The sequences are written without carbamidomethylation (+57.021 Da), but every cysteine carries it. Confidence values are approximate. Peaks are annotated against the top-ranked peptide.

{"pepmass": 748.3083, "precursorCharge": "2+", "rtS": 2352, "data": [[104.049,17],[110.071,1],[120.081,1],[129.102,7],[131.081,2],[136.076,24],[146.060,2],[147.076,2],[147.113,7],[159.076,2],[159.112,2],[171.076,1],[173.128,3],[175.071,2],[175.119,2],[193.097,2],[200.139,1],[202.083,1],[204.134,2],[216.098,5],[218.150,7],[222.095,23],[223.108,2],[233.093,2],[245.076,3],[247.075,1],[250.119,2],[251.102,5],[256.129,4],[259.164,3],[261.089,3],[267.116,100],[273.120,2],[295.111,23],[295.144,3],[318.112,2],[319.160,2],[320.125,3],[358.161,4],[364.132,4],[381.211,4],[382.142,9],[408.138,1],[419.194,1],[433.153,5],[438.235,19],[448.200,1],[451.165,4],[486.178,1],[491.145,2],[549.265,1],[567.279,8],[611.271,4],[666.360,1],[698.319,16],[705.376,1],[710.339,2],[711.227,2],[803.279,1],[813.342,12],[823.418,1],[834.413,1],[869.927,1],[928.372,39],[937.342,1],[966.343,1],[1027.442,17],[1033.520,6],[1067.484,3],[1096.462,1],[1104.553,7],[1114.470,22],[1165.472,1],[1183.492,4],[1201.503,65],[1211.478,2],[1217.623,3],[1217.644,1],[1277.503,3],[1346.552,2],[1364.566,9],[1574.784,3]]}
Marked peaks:
y1-H2O 129.102
immonium Y 136.076
SS-CO internal 147.076
y1 147.113
SS internal 175.071
y2-H2O 200.139
y2 218.150
YS-CO internal 223.108
YS-H2O internal 233.093
DM internal 247.075
YS internal 251.102
ME internal 261.089
a2 267.116
b2 295.111
MEG internal 318.112
b3-H2O 364.132
y3 381.211
b3 382.142
y4 438.235
b4-H2O 451.165
DDME internal 491.145
y5-H2O 549.265
y5 567.279
y6 698.319
y7 813.342
y8 928.372
y9 1027.442
y10-H2O 1096.462
y10 1114.470
y11-H2O 1183.492
y11 1201.503
y12-H2O 1346.552
y12 1364.566
Leading candidate: MYSSVDDMEGYAK
Estimated probability: 0.99
Also possible: nothing close
Precursor mass error: +0.9 ppm
Matched intensity: 74%
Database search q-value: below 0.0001
Source protein: beta-galactosidase (SMACR_06980, A0A8S8ZLJ7)
Species: Sordaria macrospora

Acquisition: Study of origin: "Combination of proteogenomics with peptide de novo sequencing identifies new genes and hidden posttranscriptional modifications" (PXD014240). The sample originates from Sordaria macrospora. Sample conditions: strain: R19027 (wild type); genotype: wild type; genome: PRJNA391581; material: mycelium; time: 7 days; medium: BMM liquid medium; method: trypsin digestion, pH 8. Protein digestion was performed with trypsin.